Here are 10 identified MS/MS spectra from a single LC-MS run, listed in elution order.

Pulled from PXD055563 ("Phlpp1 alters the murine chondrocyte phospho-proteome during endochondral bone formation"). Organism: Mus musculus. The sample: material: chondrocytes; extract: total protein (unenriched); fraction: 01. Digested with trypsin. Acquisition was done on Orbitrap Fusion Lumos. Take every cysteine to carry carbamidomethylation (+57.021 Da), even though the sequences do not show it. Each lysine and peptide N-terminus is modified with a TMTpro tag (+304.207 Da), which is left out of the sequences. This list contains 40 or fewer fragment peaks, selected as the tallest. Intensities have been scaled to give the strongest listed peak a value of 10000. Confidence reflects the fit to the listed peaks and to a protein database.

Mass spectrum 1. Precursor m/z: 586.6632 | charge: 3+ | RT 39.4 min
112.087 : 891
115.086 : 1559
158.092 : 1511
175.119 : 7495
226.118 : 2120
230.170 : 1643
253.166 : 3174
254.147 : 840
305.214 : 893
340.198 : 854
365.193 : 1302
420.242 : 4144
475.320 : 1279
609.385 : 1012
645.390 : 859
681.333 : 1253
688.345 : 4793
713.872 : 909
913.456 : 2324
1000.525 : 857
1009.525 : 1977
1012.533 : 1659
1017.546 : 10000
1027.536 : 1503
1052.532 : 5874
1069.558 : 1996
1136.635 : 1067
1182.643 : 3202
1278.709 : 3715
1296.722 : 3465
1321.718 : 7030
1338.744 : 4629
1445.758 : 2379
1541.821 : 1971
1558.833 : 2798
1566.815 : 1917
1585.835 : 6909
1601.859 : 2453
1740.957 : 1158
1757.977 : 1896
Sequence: DLRPQRPVGMER, probability 90%
Theoretical neutral mass: 1756.9691 Da
Peaks accounted for:
112.087 → Imm-R-NH3
158.092 → y1-NH3
175.119 → y1
305.214 → tag ion
420.242 → b1
688.345 → y6
1052.532 → y9-NH3
1069.558 → y9
1321.718 → y11-NH3
1338.744 → y11
1757.977 → prec

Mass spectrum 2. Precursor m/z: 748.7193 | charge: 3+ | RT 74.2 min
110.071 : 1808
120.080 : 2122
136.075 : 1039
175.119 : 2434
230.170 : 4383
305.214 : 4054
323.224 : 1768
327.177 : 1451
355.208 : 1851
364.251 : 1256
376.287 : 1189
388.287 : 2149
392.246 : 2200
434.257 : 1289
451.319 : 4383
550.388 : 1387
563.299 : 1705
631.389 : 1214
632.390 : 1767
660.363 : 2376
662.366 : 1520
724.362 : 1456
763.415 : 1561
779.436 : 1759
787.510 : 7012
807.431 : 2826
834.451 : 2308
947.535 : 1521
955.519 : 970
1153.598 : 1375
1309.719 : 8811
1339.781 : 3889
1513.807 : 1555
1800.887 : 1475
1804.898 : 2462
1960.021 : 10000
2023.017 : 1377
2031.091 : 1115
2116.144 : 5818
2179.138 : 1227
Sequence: SM[Oxidation]QGFPFYDKPM[Oxidation]R, probability 90%
Theoretical neutral mass: 2243.1364 Da
Peaks accounted for:
120.080 → Imm-F
136.075 → Imm-Y
175.119 → y1
305.214 → tag ion
355.208 → y3-CH4SO
364.251 → a1
392.246 → b1
660.363 → b4-CH4SO
724.362 → b4
787.510 → y4-CH4SO
807.431 → b5-CH4SO
1309.719 → y8-CH4SO
1513.807 → y10-CH4SO

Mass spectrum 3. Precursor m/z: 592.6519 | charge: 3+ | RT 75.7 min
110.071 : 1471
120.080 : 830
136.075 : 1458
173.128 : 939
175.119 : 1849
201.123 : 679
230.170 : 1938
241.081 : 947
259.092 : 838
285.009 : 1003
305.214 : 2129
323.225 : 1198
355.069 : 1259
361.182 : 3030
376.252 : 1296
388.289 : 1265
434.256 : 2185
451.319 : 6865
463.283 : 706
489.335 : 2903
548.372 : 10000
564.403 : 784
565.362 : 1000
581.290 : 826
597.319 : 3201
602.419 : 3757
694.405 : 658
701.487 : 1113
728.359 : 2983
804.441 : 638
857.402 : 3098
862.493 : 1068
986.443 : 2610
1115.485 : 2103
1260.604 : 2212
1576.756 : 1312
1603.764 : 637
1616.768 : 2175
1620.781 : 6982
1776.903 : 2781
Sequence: EYMEEEIPK, probability 99%
Theoretical neutral mass: 1774.9308 Da
Peaks accounted for:
136.075 → Imm-Y
241.081 → int EE-H2O
259.092 → int EE
305.214 → tag ion
434.256 → b1
451.319 → y1
548.372 → y2
597.319 → b2
728.359 → b3
857.402 → b4
986.443 → b5
1115.485 → b6

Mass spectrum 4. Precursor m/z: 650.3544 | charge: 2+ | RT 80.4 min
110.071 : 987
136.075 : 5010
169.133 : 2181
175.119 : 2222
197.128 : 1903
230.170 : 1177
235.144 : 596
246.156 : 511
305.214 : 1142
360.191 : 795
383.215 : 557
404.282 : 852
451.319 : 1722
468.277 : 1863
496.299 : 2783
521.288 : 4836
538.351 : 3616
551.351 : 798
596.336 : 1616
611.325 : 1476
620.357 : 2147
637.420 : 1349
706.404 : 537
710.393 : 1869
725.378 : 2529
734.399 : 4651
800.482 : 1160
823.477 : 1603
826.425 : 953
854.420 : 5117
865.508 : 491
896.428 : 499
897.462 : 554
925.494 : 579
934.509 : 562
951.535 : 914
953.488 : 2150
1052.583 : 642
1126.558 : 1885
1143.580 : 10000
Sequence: VFLSNMER, probability 90%
Theoretical neutral mass: 1298.6977 Da
Peaks accounted for:
175.119 → y1
305.214 → tag ion
404.282 → b1
551.351 → b2
865.508 → b5
896.428 → y7
Another precursor seems to contribute: YQEEVPVYVSK, 3+, precursor 650.37. Ions: y1 451.319, y2 538.351, b2 596.336, y3 637.420, b3 725.378, y4 800.482, b4 854.420, b5 953.488

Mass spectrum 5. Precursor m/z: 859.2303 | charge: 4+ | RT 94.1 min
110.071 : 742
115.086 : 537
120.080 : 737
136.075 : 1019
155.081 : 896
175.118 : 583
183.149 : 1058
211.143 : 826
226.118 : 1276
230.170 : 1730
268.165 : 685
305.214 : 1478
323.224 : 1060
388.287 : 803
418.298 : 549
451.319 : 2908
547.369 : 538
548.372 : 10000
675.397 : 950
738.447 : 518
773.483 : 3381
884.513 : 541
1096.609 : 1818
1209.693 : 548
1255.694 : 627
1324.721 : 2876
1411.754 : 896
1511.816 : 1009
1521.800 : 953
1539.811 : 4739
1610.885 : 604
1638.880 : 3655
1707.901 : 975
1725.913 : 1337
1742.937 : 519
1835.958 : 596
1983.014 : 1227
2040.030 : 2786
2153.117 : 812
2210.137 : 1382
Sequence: EDKDLDSQVSQEGLGPLLQPQPK, probability 99%
Theoretical neutral mass: 3432.8922 Da
Peaks accounted for:
155.081 → int GP
183.149 → int PL-CO
211.143 → int PL
226.118 → int QP
268.165 → int LGP
305.214 → tag ion
451.319 → y1
548.372 → y2
773.483 → y4
884.513 → y5-NH3
1096.609 → b4
1209.693 → b5
1324.721 → b6
1411.754 → b7
1511.816 → a8
1521.800 → b8-H2O
1539.811 → b8
1610.885 → a9
1638.880 → b9
1707.901 → b10-H2O
1725.913 → b10
1835.958 → b11-H2O
1983.014 → b12
2040.030 → b13
2153.117 → b14
2210.137 → b15

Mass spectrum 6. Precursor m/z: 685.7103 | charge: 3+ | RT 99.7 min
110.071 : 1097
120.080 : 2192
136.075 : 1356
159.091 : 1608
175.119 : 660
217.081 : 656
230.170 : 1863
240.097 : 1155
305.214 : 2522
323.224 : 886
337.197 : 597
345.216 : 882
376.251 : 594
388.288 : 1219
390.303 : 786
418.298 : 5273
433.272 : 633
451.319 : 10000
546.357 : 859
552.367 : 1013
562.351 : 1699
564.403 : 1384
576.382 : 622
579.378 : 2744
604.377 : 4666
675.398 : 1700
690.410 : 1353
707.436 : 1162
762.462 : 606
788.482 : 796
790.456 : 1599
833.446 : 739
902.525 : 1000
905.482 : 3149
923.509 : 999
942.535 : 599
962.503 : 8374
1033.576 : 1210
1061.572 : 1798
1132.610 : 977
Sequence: LWWDGVASEQQK, probability 99%
Theoretical neutral mass: 2054.1082 Da
Peaks accounted for:
159.091 → Imm-W
217.081 → int SE
305.214 → tag ion
390.303 → a1
418.298 → b1
451.319 → y1
562.351 → y2-NH3
576.382 → a2
579.378 → y2
604.377 → b2
690.410 → y3-NH3
707.436 → y3
762.462 → a3
790.456 → b3
905.482 → b4
923.509 → y5
962.503 → b5
1033.576 → a6
1061.572 → b6
1132.610 → b7

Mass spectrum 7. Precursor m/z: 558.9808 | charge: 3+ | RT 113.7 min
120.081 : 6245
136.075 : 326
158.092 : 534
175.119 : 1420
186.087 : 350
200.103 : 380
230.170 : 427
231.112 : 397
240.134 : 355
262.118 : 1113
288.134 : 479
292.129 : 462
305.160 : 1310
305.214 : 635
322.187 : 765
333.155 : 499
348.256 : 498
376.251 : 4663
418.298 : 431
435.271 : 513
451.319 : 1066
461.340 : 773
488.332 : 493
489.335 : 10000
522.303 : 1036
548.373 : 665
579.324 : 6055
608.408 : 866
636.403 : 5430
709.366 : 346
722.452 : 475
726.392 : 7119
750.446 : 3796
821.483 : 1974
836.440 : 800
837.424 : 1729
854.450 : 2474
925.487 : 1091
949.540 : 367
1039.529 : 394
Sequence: ALFNAQFGSIFR, probability 99%
Theoretical neutral mass: 1673.9214 Da
Peaks accounted for:
120.081 → Imm-F
158.092 → y1-NH3
175.119 → y1
186.087 → int NA
200.103 → int AQ
262.118 → int FN
292.129 → int FGS
305.160 → y2-NH3
305.214 → tag ion
322.187 → y2
333.155 → int FNA
348.256 → a1
376.251 → b1
435.271 → y3
461.340 → a2
489.335 → b2
522.303 → y4
579.324 → y5
608.408 → a3
636.403 → b3
709.366 → y6-NH3
722.452 → a4
726.392 → y6
750.446 → b4
821.483 → b5
836.440 → y7-H2O
837.424 → y7-NH3
854.450 → y7
925.487 → y8
949.540 → b6
1039.529 → y9

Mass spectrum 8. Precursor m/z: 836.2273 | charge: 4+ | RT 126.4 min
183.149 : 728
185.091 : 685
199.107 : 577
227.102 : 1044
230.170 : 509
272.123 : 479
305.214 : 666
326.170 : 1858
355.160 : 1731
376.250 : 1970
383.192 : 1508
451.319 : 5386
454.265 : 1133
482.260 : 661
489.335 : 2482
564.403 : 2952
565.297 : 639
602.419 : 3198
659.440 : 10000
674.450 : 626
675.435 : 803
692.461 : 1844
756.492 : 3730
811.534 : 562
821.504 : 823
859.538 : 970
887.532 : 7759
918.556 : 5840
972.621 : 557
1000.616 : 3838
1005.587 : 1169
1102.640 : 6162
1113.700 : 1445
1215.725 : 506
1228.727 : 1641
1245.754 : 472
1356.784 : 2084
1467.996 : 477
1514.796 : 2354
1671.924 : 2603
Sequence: AILGPMLLDQPLDGVTTSLPSPEQLK, probability 99%
Theoretical neutral mass: 3340.8813 Da
Peaks accounted for:
185.091 → int PS
199.107 → int PE-CO
227.102 → int PE
272.123 → int DGV
305.214 → tag ion
326.170 → int PLD
355.160 → int PEQ
376.250 → b1
383.192 → int PLDG
451.319 → y1
482.260 → int PLDGV
489.335 → b2
564.403 → y2
602.419 → b3
659.440 → b4
674.450 → y3-H2O
675.435 → y3-NH3
692.461 → y3
756.492 → b5
821.504 → y4
859.538 → a6
887.532 → b6
918.556 → y5
972.621 → a7
1000.616 → b7
1005.587 → y6
1102.640 → y7
1113.700 → b8
1215.725 → y8
1228.727 → b9
1356.784 → b10

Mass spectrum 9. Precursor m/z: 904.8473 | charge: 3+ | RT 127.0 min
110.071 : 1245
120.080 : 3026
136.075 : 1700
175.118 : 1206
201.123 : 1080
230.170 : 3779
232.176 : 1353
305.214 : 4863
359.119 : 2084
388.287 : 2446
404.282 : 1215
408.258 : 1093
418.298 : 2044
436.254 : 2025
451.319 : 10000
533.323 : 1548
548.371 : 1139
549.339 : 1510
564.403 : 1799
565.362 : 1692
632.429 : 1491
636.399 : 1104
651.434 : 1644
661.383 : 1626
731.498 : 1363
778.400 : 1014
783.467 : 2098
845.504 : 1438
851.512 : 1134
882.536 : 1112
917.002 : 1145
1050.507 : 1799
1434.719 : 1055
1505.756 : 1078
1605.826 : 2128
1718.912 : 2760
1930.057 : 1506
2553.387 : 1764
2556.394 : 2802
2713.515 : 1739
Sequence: MLQEDELRDAVLLVFANK, probability 99%
Theoretical neutral mass: 2711.5177 Da
Peaks accounted for:
120.080 → Imm-F
305.214 → tag ion
408.258 → a1
436.254 → b1
451.319 → y1
549.339 → b2
565.362 → y2
636.399 → y3
783.467 → y4
882.536 → y5
1050.507 → b6
1434.719 → b9
1505.756 → b10
1930.057 → b14

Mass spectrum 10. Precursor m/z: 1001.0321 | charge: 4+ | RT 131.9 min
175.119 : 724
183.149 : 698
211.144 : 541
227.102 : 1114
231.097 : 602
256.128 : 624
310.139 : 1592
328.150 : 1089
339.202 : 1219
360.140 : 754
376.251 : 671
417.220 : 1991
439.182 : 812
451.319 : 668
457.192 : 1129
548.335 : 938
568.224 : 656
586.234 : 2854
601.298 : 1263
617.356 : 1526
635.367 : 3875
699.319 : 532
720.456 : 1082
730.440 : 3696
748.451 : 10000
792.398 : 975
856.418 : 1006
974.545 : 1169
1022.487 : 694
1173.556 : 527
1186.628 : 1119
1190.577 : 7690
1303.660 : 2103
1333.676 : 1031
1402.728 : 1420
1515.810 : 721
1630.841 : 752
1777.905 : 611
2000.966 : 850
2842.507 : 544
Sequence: ATASIPETEELIAPGTPIQFDIVLPATEFLDQNR, probability 90%
Theoretical neutral mass: 4000.1006 Da
Peaks accounted for:
175.119 → y1
183.149 → int IP-CO
211.144 → int IP
227.102 → int PE
231.097 → int ET
256.128 → int PGT
310.139 → int PET-H2O
328.150 → int PET
339.202 → int PIQ
360.140 → int ETE
376.251 → b1
417.220 → y3
457.192 → int PETE
548.335 → b3
586.234 → int PETEE
601.298 → int PIQFD
617.356 → b4-H2O
635.367 → b4
699.319 → int PETEEL
720.456 → a5
730.440 → b5-H2O
748.451 → b5
792.398 → y6
974.545 → b7
1022.487 → y8
1173.556 → y10-NH3
1186.628 → b9-H2O
1190.577 → y10
1303.660 → y11
1333.676 → b10
1402.728 → y12
1515.810 → y13
1630.841 → y14
1777.905 → y15